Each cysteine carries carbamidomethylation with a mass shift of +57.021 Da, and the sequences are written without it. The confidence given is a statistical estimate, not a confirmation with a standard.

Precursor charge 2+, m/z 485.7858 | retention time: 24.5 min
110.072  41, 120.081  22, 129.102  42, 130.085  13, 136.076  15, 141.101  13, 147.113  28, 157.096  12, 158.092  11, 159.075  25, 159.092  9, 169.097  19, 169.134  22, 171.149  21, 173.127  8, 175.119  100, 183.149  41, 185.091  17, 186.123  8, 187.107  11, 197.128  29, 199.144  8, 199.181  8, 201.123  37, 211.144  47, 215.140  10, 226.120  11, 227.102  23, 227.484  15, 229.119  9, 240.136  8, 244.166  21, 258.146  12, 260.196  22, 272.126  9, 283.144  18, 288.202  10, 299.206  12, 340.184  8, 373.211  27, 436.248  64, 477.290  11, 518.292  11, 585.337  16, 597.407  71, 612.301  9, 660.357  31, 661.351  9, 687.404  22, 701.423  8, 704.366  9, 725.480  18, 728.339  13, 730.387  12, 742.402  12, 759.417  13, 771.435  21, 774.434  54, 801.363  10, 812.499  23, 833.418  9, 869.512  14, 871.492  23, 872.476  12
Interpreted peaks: {"175.119": "y1", "597.407": "y5", "159.075": "b2", "812.499": "y8", "725.480": "y7", "869.512": "y9", "299.206": "y5++", "158.092": "y1-NH3", "226.120": "int GAP", "288.202": "y2"}
Putative IDs:
* TGSGAPVLLR | 0.90
Mods: none
Molecular formula: C42H75N13O13
Monoisotopic mass: 969.5607 Da
Explained intensity: 22%
Observed mass: 969.557 Da
Termini: one end was not made by the enzyme
Order not fixed by the main ion series: G4-A5, P6-L8

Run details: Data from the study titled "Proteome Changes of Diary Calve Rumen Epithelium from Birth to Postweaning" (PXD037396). The origin of the sample is Bos taurus. Sample conditions: strain: Holstein; material: rumen epithelium. Proteins were cut into peptides with trypsin. Spectra from Q Exactive HF, fragmentation method HCD.